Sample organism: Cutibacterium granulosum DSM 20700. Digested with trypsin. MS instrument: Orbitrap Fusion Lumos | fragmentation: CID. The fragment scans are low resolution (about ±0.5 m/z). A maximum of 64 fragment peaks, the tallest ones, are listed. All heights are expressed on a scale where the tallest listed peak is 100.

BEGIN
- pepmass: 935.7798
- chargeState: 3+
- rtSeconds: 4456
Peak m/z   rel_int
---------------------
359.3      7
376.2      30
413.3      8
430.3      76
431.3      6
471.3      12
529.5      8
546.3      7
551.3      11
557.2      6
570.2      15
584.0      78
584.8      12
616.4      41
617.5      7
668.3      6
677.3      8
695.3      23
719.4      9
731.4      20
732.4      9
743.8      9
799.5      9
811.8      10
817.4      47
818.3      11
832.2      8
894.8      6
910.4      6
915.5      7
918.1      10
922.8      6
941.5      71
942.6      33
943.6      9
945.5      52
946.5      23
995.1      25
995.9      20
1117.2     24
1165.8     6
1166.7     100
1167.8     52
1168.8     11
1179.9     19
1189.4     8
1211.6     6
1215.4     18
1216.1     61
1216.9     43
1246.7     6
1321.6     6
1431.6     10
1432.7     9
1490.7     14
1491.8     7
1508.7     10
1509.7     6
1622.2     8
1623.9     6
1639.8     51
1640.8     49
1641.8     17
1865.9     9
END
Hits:
- DFIPTGWQPYDSTMPQPLDSVPSAR 0.90
Modified residues: none; Calculated monoisotopic mass: 2804.3116 Da; Precursor error: +2.1 ppm; Intensity explained: 71%; Cleavages seen: 11 of 24; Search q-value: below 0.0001; Measured neutral mass: 2804.318 Da
Ions assigned: 376.2 = b3 | 413.3 = y4-NH3 | 430.3 = y4 | 431.3 = y4 M+1 | 471.3 = y9 2+ | 529.5 = y5 | 546.3 = a5 | 584.0 = y11 2+ | 616.4 = y6 | 617.5 = y6 M+1 | 695.3 = b12-H2O 2+ | 731.4 = y7 | 732.4 = y7 M+1 | 743.8 = y14 2+ | 799.5 = b7-H2O | 817.4 = b7 | 818.3 = b7 M+1 | 941.5 = y9 | 942.6 = y9 M+1 | 945.5 = b8 | 946.5 = b8 M+1 | 995.1 = y18 2+ | 1166.7 = y11 | 1167.8 = y11 M+1 | 1179.9 = b21-H2O 2+ | 1215.4 = y22 2+ | 1490.7 = b13-H2O | 1491.8 = b13-H2O M+1 | 1508.7 = b13 | 1509.7 = b13 M+1 | 1639.8 = b14 | 1640.8 = b14 M+1